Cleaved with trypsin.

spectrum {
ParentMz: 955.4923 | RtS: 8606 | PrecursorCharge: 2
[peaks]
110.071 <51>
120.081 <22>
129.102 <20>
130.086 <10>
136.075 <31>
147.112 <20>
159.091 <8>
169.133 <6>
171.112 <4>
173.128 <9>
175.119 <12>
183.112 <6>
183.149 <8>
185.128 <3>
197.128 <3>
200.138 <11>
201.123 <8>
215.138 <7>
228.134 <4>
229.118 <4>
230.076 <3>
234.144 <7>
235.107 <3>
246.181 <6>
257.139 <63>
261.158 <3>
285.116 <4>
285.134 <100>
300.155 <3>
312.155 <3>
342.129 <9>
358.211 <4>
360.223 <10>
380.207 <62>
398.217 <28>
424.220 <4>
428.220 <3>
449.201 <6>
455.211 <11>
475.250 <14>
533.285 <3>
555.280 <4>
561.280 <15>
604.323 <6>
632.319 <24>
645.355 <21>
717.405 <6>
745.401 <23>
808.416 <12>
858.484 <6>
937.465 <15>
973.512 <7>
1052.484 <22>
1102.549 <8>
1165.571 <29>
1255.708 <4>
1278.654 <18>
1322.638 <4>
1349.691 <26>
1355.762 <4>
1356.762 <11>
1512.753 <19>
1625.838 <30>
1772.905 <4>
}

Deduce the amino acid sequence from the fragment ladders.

From precursor m/z 955.4923 and charge 2+, the neutral mass comes to 1908.970 Da.

y series, reading in from the C-terminus, initial value water plus a proton (19.018):
y1 147.112: +128.094 = K
y2 246.181: +99.069 = V
y3 360.223: +114.042 = N
y4 475.250: +115.027 = D
y6 645.355: +170.105 = a gap consistent with A + V, or G + L/I
y7 808.416: +163.061 = Y
y8 937.465: +129.049 = E
y9 1052.484: +115.019 = D
y10 1165.571: +113.087 = L/I
y11 1278.654: +113.083 = L/I
y12 1349.691: +71.037 = A
y13 1512.753: +163.062 = Y
y14 1625.838: +113.085 = L/I
y15 1772.905: +147.067 = F
MH+ minus the last y ion: 137.07 = H

b series, reading in from the N-terminus, initial value a proton (1.007):
b2 285.134: +284.127 = a gap consistent with F + H
b3 398.217: +113.083 = L/I
b4 561.280: +163.063 = Y
b5 632.319: +71.039 = A
b6 745.401: +113.082 = L/I
b7 858.484: +113.083 = L/I
b8 973.512: +115.028 = D
b9 1102.549: +129.037 = E
b11 1322.638: +220.089 = a gap consistent with G + Y

Between the cleavages of b 1322.638 and y 645.355, by the precursor mass: 57.01 = G
Between the cleavages of b 1322.638 and y 475.250, by the precursor mass: 113.10 = L/I

Calculated mass 1908.962 Da; matched peptide HFLYAIIDEYGLDNVK. Note that the steps do not separate L from I.

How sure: firm
Explained peaks:
ion	m/z
H immonium	110.07
F immonium	120.08
y1-18	129.10
y1-17	130.09
Y immonium	136.08
y1	147.11
internal-GL	171.11
internal-AI	185.13
internal-ID-28	201.12
internal-ID	229.12
internal-DN	230.08
internal-YA	235.11
y2	246.18
a2	257.14
internal-FL	261.16
b2	285.13
y3	360.22
b3-18	380.21
b3	398.22
internal-FLY	424.22
internal-YGLD	449.20
y4	475.25
a4	533.29
b4	561.28
a5	604.32
b5	632.32
y6	645.36
a6	717.41
b6	745.40
y7	808.42
b7	858.48
y8	937.47
b8	973.51
y9	1052.48
b9	1102.55
y10	1165.57
y11	1278.65
b11	1322.64
y12	1349.69
y13	1512.75
y14	1625.84
y15	1772.91